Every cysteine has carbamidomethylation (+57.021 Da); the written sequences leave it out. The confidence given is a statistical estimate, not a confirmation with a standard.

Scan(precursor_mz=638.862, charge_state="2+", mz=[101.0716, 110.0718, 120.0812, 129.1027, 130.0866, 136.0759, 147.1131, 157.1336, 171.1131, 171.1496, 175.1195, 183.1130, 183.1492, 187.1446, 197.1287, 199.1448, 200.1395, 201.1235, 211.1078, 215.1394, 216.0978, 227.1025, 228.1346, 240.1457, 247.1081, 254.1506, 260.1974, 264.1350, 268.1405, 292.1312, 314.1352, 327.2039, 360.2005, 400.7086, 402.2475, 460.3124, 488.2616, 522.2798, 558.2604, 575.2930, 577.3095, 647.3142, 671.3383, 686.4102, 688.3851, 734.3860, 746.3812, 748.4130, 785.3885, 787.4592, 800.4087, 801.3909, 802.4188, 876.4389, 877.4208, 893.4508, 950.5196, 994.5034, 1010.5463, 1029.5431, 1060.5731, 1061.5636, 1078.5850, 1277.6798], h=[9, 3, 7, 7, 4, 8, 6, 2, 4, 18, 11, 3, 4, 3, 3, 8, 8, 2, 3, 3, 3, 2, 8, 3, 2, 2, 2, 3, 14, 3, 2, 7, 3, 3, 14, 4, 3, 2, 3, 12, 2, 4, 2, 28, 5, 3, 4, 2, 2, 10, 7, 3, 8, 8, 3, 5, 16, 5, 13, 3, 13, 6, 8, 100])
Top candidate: VVQYTPESILK
Reliability: 99%
Theoretical neutral mass: 1275.7075 Da | Matched intensity: 33% | Bond coverage: 7 of 10 | Protein: Eukaryotic translation initiation factor 3 subunit C (NIP1, A0A8S8ZJD4) | Residues whose order the peaks leave open: P6-E7, S8-I9
Peak annotations:
y6: 686.4102
a2: 171.1496
y8: 950.5196
y9-H2O: 1060.5731
y7: 787.4592
imm Q: 101.0716
imm Y: 136.0759
y9: 1078.5850
b2: 199.1448
y1-H2O: 129.1027
b3: 327.2039
y1: 147.1131
y9-NH3: 1061.5636
y1-NH3: 130.0866
y4: 460.3124
y2: 260.1974
int. PES: 314.1352
b6-NH3: 671.3383

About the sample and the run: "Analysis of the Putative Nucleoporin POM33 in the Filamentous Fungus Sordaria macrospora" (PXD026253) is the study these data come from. Organism of origin: Sordaria macrospora. Sample conditions: material: mycelium; medium: biomalt maize medium (BMM), liquid; time: 3 days growth; extract: anti-TagRFP-T pulldown, in-gel tryptic digest. The peptides come from proteins digested with trypsin. Spectrometer: Q Exactive HF. The peak lists were processed by MaxQuant, which moves fragments of known charge to their 1+ m/z.